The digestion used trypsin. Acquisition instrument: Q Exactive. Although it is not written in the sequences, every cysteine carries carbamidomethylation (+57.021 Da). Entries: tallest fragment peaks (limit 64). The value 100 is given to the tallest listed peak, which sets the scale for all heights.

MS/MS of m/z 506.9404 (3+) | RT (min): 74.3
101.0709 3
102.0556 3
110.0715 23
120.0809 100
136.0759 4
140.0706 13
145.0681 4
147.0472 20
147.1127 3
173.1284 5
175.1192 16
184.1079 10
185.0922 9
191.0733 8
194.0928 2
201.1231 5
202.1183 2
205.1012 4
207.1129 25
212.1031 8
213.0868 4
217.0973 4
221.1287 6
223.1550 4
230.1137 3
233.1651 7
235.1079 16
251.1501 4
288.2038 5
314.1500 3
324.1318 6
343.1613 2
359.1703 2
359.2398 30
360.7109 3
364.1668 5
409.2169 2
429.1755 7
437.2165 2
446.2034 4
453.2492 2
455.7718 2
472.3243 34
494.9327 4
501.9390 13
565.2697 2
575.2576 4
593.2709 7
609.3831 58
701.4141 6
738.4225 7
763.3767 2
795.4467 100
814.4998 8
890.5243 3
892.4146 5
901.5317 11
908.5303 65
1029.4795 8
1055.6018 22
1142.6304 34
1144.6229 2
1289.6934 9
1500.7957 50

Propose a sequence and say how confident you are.
QTFSFLGEHIALR
Reliability: very strong

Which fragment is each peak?
175.12 is y1, 288.20 is y2, 359.24 is y3, 472.32 is y4, 609.38 is y5, 738.42 is y6, 795.45 is y7, 908.53 is y8, 1055.60 is y9, 1142.63 is y10, 1289.69 is y11, 230.11 is b2, 360.71 is y6-H2O 2+, 890.52 is y8-H2O, 212.10 is b2-H2O, 213.09 is b2-NH3, 359.17 is b3-H2O, 446.20 is b4-H2O, 593.27 is b5-H2O, 763.38 is b7-H2O, 892.41 is b8-H2O, 1029.48 is b9-H2O, 101.07 is a1, 202.12 is a2, 207.11 is int FS-CO, 217.10 is int FS-H2O, 223.16 is int HI-CO, 235.11 is int FS, 251.15 is int HI, 324.13 is int GEH, 437.22 is int LGEH, 102.06 is E immonium, 110.07 is H immonium, 120.08 is F immonium

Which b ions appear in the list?
b2.

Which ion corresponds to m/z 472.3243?
At m/z 472.3243: y4, corresponding to the last 4 residues (IALR), charge 1+.

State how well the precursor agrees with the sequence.
The error is +0.2 ppm, given a calculated m/z of 506.9403.

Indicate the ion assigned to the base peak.
m/z 795.4467 = y7; the last 7 residues (GEHIALR), charge 1+.